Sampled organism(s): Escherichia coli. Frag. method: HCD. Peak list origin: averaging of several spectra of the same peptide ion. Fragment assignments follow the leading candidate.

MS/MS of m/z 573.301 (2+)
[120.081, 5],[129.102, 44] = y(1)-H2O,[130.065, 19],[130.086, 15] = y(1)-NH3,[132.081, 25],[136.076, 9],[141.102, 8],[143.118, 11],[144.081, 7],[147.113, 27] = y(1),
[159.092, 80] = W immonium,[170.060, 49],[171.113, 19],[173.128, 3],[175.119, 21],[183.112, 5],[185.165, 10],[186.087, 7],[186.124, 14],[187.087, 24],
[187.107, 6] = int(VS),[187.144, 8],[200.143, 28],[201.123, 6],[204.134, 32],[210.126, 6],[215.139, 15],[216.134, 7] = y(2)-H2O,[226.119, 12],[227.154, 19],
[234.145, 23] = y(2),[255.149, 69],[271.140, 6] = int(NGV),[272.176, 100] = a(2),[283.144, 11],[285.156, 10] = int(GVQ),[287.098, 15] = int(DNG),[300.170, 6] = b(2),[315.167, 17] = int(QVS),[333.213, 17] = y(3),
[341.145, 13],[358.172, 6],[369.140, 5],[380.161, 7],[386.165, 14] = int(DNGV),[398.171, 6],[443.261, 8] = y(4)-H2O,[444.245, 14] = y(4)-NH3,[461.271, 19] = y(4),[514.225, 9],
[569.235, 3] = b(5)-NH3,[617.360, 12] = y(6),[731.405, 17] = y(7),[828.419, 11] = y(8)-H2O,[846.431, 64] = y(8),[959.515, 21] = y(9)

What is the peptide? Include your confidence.
WIDNGVQVSK (secure, 99%)

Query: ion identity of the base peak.
m/z 272.176, ion a(2), the first 2 residues (WI), charge 1+, minus CO.

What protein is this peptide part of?
HTH-type transcriptional regulator MlrA (mlrA, P33358), residues 56 to 65.

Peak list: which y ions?
y1, y2, y3, y4, y6, y7, y8 and y9.